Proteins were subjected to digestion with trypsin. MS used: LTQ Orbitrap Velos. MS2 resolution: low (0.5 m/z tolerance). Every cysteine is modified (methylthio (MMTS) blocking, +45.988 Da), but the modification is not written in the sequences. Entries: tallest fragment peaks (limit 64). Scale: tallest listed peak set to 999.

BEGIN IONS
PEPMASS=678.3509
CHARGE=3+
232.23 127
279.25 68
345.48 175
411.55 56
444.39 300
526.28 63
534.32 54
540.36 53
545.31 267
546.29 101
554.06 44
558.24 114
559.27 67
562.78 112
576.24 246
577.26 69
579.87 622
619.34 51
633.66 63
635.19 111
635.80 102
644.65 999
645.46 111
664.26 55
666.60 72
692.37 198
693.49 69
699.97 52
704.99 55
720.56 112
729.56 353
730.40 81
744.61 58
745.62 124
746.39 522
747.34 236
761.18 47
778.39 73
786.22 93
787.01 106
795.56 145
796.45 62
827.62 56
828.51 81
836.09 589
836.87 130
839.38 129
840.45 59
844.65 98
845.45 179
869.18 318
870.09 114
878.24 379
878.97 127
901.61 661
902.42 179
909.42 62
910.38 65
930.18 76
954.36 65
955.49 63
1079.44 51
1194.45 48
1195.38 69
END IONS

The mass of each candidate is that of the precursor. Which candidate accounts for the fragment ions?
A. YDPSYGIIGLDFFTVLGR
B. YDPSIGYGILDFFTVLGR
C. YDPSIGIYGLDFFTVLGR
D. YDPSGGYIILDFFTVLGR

The answer is C, YDPSIGIYGLDFFTVLGR. Count the b and y ions that match: 17 for A, 18 for B, 20 for C and 14 for D.

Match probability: 0.99
Identified fragments: 232.23 -> y2; 444.39 -> y4; 545.31 -> y5; 692.37 -> y6; 839.38 -> y7; 954.36 -> y8; 534.32 -> y9^2; 562.78 -> y10^2; 644.65 -> y11^2; 729.56 -> y13^2; 786.22 -> y14^2; 878.24 -> y16^2; 279.25 -> b2; 576.24 -> b5; 746.39 -> b7; 909.42 -> b8; 1079.44 -> b10; 540.36 -> b10^2; 1194.45 -> b11; 795.56 -> b14^2; 901.61 -> b16^2; 930.18 -> b17^2; 720.56 -> y13-H2O^2; 869.18 -> y16-H2O^2; 558.24 -> b5-H2O; 836.09 -> b15-H2O^2; 546.29 -> y5 13C; 577.26 -> b5 13C; 693.49 -> y6 13C; 747.34 -> b7 13C; 840.45 -> y7 13C